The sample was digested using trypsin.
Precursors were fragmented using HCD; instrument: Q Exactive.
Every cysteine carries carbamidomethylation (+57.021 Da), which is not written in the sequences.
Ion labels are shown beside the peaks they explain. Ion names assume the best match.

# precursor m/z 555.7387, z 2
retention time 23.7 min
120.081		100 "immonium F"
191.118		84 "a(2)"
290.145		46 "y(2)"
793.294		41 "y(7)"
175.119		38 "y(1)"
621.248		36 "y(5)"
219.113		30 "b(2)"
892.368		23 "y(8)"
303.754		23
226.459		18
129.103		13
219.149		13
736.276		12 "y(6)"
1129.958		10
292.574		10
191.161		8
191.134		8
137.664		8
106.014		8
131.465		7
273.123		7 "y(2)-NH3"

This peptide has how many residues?
It contains 10 residues.

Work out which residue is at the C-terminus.
R = arginine.

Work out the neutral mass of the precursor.
First m/z − 1.00728, then × 2: 1109.463 Da.

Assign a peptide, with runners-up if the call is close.
AFVGDSEDDR
Conf.: near certain, 99%